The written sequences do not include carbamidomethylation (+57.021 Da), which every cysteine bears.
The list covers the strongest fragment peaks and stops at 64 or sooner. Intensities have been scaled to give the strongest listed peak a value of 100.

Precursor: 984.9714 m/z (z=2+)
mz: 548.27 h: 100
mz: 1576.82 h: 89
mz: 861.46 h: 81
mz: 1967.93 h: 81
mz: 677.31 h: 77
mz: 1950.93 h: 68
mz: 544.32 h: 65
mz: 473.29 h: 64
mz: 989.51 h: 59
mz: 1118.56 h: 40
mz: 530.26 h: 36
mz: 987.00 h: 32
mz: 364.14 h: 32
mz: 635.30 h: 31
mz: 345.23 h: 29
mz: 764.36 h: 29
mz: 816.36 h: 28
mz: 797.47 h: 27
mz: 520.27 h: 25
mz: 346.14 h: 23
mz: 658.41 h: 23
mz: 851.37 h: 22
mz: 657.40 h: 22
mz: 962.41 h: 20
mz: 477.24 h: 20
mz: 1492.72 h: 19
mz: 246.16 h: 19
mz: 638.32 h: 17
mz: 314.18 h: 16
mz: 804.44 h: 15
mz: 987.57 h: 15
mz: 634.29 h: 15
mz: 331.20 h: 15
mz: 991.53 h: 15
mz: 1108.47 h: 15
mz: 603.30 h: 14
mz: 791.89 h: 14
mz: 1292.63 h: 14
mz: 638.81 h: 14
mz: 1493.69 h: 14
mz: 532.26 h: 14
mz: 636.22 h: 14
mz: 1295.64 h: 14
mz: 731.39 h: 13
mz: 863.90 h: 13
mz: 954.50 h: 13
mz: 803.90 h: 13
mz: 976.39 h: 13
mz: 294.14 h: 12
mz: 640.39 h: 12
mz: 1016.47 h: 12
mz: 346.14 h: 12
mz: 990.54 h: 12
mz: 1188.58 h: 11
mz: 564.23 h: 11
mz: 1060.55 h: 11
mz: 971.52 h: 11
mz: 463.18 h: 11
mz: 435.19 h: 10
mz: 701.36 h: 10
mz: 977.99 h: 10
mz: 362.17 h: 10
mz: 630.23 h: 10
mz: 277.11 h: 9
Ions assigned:
* 548.27 = b5
* 861.46 = y8
* 677.31 = b6
* 544.32 = y5
* 473.29 = y4
* 989.51 = y9
* 1118.56 = y10
* 530.26 = b5-H2O
* 364.14 = b3
* 345.23 = y3
* 764.36 = b7
* 520.27 = a5
* 346.14 = b3-H2O
* 851.37 = b8
* 657.40 = y6
* 962.41 = b9-H2O
* 477.24 = b4
* 1492.72 = y14
* 246.16 = y2
* 804.44 = y7
* 1108.47 = b10
* 603.30 = y11++
* 1292.63 = y12
* 640.39 = y6-NH3
* 1188.58 = y11-NH3
Suggested sequence: SFELAESSEQGM[+15.9949]LAQVAR
Certainty: very strong, 99%
Not ruled out: none close
PTMs: oxidation on M12
Molecular formula: C82H133N23O31S
Calculated monoisotopic mass: 1967.9259 Da
Error: +1.2 ppm
Matched intensity: 53%
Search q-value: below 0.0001
From protein: Hypothetical glycine betaine/L-proline ABC transporter, periplasmic glycine betaine-binding protein (BruAb1_1566, Q57BU2)
Location: 179-196
Organism: Brucella abortus
Neutral mass: 1967.928 Da

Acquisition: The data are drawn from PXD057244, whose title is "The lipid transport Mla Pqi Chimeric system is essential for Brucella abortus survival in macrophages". The analysed material came from Brucella abortus. Sample details: material: cell lysate; extract: Strep-tag affinity pull-down of MpcA (MagStrep XT beads). Digest: trypsin. Instrument for these spectra: timsTOF Pro.